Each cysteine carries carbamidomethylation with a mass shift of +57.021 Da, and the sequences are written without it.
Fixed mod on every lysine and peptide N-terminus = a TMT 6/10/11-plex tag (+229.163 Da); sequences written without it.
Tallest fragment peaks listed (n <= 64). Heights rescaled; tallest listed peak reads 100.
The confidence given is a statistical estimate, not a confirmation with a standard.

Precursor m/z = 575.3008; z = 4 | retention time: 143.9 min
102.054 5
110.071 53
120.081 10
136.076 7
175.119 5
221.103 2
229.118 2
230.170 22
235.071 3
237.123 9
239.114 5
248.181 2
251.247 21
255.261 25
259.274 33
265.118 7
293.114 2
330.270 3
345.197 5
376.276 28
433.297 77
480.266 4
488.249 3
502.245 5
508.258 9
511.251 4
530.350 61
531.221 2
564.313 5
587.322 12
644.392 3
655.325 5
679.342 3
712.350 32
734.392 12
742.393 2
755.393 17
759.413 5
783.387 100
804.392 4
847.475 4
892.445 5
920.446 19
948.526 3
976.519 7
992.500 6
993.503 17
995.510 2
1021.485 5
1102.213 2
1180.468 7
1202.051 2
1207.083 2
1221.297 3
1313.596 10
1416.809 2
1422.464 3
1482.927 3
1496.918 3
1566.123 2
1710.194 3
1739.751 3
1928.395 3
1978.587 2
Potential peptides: {"DYFGAHTYELLDNPGK": "high, 99%"}
Mods: only the fixed ones
Calculated monoisotopic mass: 2297.1734 Da
Matched intensity: 74%
Bond coverage: 13 of 15
Source protein: 6-phosphogluconate dehydrogenase, decarboxylating (MGAL_10B021916, A0A8B6H4C2)
Protein positions: 494-509
Observed mass: 2297.174 Da
Stretches of unproven order: Y8-E9
Peak labels:
102.054 5 E immonium
110.071 53 H immonium
120.081 10 F immonium
136.076 7 Y immonium
175.119 5 ?
221.103 2 int. HT-H2O
229.118 2 int. LD
230.170 22 intact tag
235.071 3 ?
237.123 9 int. TY-CO
239.114 5 int. HT
248.181 2 ?
251.247 21 ?
255.261 25 ?
259.274 33 ?
265.118 7 int. TY
293.114 2 int. YE
330.270 3 ?
345.197 5 b1
376.276 28 y1
433.297 77 y2
480.266 4 a2
488.249 3 ?
502.245 5 b7-H2O(2+)
508.258 9 b2
511.251 4 b7(2+)
530.350 61 y3
531.221 2 int. HTYE
564.313 5 ?
587.322 12 ?
644.392 3 y4
655.325 5 b3
679.342 3 ?
712.350 32 b4
734.392 12 ?
742.393 2 y5-NH3
755.393 17 a5
759.413 5 y5
783.387 100 b5
804.392 4 ?
847.475 4 ?
892.445 5 a6
920.446 19 b6
948.526 3 ?
976.519 7 ?
992.500 6 ?
993.503 17 a7
995.510 2 ?
1021.485 5 b7
1102.213 2 ?
1180.468 7 ?
1202.051 2 ?
1207.083 2 ?
1221.297 3 ?
1313.596 10 b9
1416.809 2 ?
1422.464 3 ?
1482.927 3 ?
1496.918 3 ?
1566.123 2 ?
1710.194 3 ?
1739.751 3 ?
1928.395 3 ?
1978.587 2 ?

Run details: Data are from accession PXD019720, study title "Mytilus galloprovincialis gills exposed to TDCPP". The sample under study is from Mytilus galloprovincialis. Sample conditions: run type: fraction series; material: gills; mixed conditions: control, solvent control (acetone) and TDCPP 10 µg/L at 7 and 28 days; extract: high pH reversed-phase peptide fraction; fraction: fraction 4. For digestion, trypsin was used. Instrument | LTQ Orbitrap Elite.